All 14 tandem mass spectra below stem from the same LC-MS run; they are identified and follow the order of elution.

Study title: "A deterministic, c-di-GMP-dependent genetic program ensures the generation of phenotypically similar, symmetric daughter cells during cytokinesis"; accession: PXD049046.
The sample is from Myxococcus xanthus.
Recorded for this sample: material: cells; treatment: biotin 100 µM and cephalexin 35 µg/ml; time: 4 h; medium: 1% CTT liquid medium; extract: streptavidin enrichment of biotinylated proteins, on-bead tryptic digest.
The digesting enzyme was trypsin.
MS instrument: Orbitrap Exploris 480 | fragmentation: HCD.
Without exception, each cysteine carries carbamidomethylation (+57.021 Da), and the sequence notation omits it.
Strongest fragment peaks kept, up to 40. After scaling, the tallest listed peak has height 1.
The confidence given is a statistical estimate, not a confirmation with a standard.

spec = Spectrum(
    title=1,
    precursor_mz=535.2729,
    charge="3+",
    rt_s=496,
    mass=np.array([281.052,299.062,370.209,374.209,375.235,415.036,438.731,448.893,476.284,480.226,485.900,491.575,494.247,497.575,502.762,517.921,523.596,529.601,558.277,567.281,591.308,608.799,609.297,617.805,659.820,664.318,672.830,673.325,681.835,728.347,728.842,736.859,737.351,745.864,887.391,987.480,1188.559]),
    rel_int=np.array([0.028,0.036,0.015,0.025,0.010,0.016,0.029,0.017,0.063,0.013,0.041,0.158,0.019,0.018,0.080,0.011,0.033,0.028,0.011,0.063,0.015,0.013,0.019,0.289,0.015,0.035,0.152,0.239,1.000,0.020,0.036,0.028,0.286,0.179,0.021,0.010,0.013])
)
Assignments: 370.209 is b3 | 374.209 is y6^2 | 375.235 is y3 | 438.731 is y7^2 | 476.284 is y4 | 494.247 is y8-NH3^2 | 497.575 is y12^3 | 502.762 is y8^2 | 529.601 is p-NH3^3 | 558.277 is y9-H2O^2 | 567.281 is y9^2 | 591.308 is y5 | 608.799 is y10-H2O^2 | 609.297 is y10-NH3^2 | 617.805 is y10^2 | 672.830 is y11-H2O^2 | 673.325 is y11-NH3^2 | 681.835 is y11^2 | 736.859 is y12-H2O^2 | 737.351 is y12-NH3^2 | 745.864 is y12^2 | 987.480 is y8-NH3
Putative IDs:
1. LQQTEQERDTTVR: 0.99
Calculated monoisotopic mass: 1602.7962 Da

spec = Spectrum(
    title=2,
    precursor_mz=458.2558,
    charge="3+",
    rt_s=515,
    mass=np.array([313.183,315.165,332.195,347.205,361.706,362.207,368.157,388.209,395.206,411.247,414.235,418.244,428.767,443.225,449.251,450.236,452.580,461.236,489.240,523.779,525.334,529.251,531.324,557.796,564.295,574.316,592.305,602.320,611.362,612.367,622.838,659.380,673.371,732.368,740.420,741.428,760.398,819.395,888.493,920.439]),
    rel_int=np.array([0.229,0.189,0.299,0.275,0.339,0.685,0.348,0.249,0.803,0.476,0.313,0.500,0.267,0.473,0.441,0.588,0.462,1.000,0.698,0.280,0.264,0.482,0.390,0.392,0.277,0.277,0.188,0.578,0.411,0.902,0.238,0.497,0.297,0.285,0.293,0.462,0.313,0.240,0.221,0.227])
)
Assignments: 452.580 is p-NH3^3 | 489.240 is y4 | 564.295 is b10^2 | 602.320 is y5 | 622.838 is y11^2 | 673.371 is y6 | 760.398 is y7 | 888.493 is y8
Putative IDs:
1. KVQEKSAINEAR: 0.99
Calculated monoisotopic mass: 1371.7470 Da
Probable second peptide in the scan: NTVHGSDSLENAK, charge 3, m/z 457.89; its peaks: 315.165 is b3 | 332.195 is y3 | 461.236 is y4 | 920.439 is y9

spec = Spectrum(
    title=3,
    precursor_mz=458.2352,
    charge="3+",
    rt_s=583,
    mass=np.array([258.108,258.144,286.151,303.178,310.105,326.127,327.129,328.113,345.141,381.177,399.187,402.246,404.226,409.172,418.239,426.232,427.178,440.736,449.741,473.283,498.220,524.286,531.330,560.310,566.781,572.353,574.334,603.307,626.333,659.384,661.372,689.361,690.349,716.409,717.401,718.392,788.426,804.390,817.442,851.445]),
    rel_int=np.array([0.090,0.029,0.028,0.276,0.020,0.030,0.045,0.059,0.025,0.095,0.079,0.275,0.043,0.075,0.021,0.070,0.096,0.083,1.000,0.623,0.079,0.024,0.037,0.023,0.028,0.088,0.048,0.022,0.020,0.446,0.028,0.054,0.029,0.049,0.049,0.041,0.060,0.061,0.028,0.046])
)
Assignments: 286.151 is y2-NH3 | 303.178 is y2 | 326.127 is b3 | 402.246 is y3 | 426.232 is y7^2 | 524.286 is y9^2 | 626.333 is y5 | 851.445 is y7
Putative IDs:
1. MGHPVPQSHVQR: 0.90
Calculated monoisotopic mass: 1371.6830 Da
Probable second peptide in the scan: QESVAVAGR, charge 2, m/z 458.75; its peaks: 258.108 is b2 | 345.141 is b3 | 473.283 is y5 | 572.353 is y6 | 659.384 is y7 | 788.426 is y8

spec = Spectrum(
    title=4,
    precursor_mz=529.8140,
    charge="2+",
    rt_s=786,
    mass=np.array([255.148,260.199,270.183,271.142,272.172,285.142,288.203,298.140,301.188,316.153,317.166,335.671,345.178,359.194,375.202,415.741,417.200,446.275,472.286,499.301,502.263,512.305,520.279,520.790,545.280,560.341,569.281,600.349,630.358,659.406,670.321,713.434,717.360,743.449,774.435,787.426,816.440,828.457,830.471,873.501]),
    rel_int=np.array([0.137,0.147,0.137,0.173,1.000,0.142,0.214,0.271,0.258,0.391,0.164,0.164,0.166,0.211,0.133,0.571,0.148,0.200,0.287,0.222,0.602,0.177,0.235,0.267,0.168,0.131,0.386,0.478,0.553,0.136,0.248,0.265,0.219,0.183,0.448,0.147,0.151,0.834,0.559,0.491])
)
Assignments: 560.341 is y5 | 659.406 is y6 | 774.435 is y7 | 873.501 is y8
Putative IDs:
1. GKVDVTVNVK: 0.90
Calculated monoisotopic mass: 1057.6132 Da
Probable second peptide in the scan: DLSLKTEPR, charge 2, m/z 529.79; its peaks: 272.172 is y2 | 316.153 is b3 | 502.263 is y4 | 630.358 is y5 | 830.471 is y7

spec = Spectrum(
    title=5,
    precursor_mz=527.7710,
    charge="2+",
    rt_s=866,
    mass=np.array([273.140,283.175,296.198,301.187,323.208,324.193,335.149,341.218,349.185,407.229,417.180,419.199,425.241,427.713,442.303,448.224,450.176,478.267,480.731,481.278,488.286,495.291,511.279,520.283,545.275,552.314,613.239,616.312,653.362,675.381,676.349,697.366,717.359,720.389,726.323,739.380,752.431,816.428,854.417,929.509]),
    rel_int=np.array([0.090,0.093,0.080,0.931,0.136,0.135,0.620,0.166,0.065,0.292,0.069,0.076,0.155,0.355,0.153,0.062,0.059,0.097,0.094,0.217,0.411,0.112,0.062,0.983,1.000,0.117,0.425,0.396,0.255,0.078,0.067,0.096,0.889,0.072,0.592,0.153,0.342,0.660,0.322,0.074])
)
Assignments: 335.149 is y2 | 419.199 is y6-NH3^2 | 427.713 is y6^2 | 442.303 is b4 | 450.176 is y3 | 613.239 is y4 | 720.389 is b6 | 726.323 is y5 | 854.417 is y6
Putative IDs:
1. SLKLYDCR: 0.99
Calculated monoisotopic mass: 1053.5277 Da

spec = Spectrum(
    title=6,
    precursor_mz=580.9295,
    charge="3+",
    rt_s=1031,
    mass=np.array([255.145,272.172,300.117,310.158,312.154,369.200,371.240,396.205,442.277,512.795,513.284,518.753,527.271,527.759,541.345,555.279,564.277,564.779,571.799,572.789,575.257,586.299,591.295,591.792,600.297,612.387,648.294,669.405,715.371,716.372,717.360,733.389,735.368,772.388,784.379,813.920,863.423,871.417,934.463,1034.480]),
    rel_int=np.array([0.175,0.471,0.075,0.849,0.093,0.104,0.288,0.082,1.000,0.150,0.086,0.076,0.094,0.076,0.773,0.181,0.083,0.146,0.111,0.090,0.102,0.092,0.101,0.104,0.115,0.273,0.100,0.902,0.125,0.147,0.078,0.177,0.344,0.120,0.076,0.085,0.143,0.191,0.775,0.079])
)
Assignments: 300.117 is b3-H2O | 369.200 is y3 | 555.279 is y4 | 575.257 is p-NH3^3 | 648.294 is y10^2 | 784.379 is y6 | 871.417 is y7 | 1034.480 is y8
Putative IDs:
1. STEQFNYSTQWHGR: 0.90
Calculated monoisotopic mass: 1739.7652 Da

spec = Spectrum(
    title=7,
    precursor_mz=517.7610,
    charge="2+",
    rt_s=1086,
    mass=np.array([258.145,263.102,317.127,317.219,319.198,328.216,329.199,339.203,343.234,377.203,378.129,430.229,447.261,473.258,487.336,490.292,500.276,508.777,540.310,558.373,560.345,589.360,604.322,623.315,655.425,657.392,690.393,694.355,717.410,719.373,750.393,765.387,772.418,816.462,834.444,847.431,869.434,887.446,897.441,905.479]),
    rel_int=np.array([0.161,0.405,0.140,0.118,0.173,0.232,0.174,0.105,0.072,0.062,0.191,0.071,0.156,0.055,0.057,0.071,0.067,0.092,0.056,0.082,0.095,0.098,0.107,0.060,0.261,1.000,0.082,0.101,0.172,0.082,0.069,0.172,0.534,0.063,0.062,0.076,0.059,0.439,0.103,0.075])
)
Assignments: 263.102 is b2 | 319.198 is y3 | 329.199 is y6^2 | 339.203 is internal PLQ | 378.129 is b3 | 430.229 is y4-NH3 | 560.345 is y5 | 657.392 is y6 | 772.418 is y7 | 869.434 is y8-H2O | 887.446 is y8
Putative IDs:
1. FDDPLQTAK: 0.99
Calculated monoisotopic mass: 1033.5080 Da

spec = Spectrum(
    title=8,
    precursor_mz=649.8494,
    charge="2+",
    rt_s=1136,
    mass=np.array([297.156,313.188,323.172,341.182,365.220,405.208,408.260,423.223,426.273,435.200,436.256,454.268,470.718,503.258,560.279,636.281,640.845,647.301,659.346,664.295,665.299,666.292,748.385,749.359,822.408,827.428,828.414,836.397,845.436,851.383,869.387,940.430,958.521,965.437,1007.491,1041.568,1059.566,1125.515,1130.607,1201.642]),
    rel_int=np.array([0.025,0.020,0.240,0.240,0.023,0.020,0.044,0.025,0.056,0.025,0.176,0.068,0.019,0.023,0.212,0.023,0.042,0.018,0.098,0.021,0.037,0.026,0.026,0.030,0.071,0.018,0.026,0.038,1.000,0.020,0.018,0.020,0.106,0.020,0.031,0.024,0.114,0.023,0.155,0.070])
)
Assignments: 313.188 is a4 | 323.172 is b4-H2O | 341.182 is b4 | 405.208 is y3 | 423.223 is y7^2 | 426.273 is a5 | 436.256 is b5-H2O | 454.268 is b5 | 640.845 is p-H2O^2 | 748.385 is y6 | 827.428 is y7-H2O | 828.414 is y7-NH3 | 845.436 is y7 | 958.521 is y8 | 1059.566 is y9 | 1130.607 is y10 | 1201.642 is y11
Putative IDs:
1. PAATIPTIETER: 0.99
Calculated monoisotopic mass: 1297.6878 Da

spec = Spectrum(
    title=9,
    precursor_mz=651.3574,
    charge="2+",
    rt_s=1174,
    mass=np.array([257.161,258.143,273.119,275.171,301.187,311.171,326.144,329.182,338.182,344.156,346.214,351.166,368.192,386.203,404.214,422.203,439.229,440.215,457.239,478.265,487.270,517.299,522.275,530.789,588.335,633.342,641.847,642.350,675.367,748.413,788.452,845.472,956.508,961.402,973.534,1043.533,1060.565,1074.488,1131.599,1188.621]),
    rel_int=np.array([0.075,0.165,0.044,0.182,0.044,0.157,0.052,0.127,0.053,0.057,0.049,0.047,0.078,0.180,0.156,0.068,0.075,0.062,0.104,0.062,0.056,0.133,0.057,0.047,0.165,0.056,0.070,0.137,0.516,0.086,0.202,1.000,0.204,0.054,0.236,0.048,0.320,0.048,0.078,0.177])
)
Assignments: 257.161 is y2-H2O | 258.143 is y2-NH3 | 275.171 is y2 | 326.144 is b3-H2O | 344.156 is b3 | 517.299 is y4 | 588.335 is y5 | 642.350 is p-H2O^2
Putative IDs:
1. TQNEKLAELQK: 0.85
Calculated monoisotopic mass: 1300.6987 Da

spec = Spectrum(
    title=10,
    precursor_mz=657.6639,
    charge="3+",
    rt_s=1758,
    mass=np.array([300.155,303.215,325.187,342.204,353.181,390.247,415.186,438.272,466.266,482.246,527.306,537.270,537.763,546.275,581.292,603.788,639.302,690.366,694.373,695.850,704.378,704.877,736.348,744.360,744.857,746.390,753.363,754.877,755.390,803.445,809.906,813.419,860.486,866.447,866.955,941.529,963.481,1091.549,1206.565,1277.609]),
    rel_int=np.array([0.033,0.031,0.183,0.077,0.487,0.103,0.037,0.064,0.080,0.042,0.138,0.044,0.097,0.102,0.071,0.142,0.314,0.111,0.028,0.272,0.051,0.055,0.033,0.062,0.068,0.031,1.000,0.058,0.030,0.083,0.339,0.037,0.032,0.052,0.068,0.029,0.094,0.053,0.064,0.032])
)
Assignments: 300.155 is internal DLA | 303.215 is y2 | 325.187 is a3 | 342.204 is internal LID | 353.181 is b3 | 390.247 is y3 | 415.186 is internal DLAD | 438.272 is a4 | 466.266 is b4 | 482.246 is y7^2 | 527.306 is y4 | 537.270 is y8-H2O^2 | 537.763 is y8-NH3^2 | 546.275 is y8^2 | 581.292 is b5 | 603.788 is y9^2 | 639.302 is y10^2 | 690.366 is y5 | 694.373 is b6 | 695.850 is y11^2 | 744.360 is y12-H2O^2 | 744.857 is y12-NH3^2 | 753.363 is y12^2 | 803.445 is y6 | 809.906 is y13^2 | 866.447 is y14^2 | 866.955 is y14^2+i | 963.481 is y7 | 1091.549 is y8 | 1206.565 is y9 | 1277.609 is y10
Putative IDs:
1. (pyro)-QQLIDLADQCLYHSKR: 0.99
Calculated monoisotopic mass: 1969.9680 Da

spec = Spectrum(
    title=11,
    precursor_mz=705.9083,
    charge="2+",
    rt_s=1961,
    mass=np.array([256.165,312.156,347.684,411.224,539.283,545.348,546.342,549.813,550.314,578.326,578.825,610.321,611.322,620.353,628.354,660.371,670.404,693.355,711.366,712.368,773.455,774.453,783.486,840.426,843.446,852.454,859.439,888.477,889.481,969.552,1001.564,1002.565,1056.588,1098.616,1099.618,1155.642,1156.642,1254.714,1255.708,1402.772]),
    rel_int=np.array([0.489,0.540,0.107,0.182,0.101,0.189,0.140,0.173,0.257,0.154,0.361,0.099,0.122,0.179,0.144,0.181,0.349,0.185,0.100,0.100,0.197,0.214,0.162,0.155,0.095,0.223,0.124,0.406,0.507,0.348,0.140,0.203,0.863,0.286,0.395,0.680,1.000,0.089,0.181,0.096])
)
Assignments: 256.165 is b3 | 578.326 is y10^2 | 610.321 is b7-H2O | 670.404 is y5 | 783.486 is y6 | 969.552 is y8 | 1056.588 is y9 | 1155.642 is y10
Putative IDs:
1. AALVSGELPIVWR: 0.90
Calculated monoisotopic mass: 1409.8031 Da

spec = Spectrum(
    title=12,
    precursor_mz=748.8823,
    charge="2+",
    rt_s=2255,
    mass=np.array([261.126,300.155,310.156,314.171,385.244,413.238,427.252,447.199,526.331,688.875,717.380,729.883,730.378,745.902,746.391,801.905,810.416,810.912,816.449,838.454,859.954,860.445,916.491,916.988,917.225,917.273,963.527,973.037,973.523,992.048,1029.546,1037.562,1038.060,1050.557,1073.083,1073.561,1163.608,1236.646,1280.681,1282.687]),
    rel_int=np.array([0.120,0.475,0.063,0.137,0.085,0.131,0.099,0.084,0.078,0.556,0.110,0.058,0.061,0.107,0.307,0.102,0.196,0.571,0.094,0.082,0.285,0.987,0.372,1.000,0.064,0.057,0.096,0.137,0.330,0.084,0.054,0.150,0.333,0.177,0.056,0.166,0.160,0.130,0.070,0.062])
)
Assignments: 261.126 is b2 | 447.199 is b3 | 717.380 is y6 | 816.449 is y7 | 963.527 is y8 | 1050.557 is y9 | 1236.646 is y10
Putative IDs:
1. M(ox)LWSFVQVLSDR: 0.90
Calculated monoisotopic mass: 1495.7493 Da

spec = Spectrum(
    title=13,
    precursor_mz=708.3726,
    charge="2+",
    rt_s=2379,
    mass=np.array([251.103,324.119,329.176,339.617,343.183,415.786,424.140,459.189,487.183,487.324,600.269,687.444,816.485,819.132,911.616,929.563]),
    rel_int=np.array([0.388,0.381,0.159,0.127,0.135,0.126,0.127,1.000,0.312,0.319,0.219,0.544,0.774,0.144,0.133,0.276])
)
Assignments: 324.119 is b3 | 459.189 is a4 | 487.183 is b4 | 487.324 is y5 | 600.269 is b5 | 687.444 is y7 | 816.485 is y8 | 929.563 is y9
Putative IDs:
1. (pyro)-QPDYLESLGGLLK: 0.90
Calculated monoisotopic mass: 1414.7344 Da

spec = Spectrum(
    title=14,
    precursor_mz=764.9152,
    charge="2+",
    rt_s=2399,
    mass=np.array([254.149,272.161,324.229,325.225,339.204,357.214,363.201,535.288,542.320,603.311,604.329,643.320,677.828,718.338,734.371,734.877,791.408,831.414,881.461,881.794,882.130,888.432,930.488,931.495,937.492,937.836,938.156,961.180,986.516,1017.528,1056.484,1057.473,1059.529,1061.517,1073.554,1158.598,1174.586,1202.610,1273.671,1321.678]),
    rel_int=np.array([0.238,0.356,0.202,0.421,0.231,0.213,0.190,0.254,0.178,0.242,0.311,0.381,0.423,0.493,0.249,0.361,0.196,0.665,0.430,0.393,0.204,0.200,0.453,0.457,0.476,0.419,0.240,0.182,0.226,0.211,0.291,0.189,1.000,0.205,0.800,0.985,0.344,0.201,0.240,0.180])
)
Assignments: 254.149 is b3-H2O | 272.161 is b3 | 357.214 is internal GTVV | 603.311 is y5 | 718.338 is y6 | 831.414 is y7 | 930.488 is y8 | 931.495 is y8+i | 1059.529 is y9 | 1158.598 is y10
Putative IDs:
1. IGTVVEVIDEIADR: 0.99
Calculated monoisotopic mass: 1527.8144 Da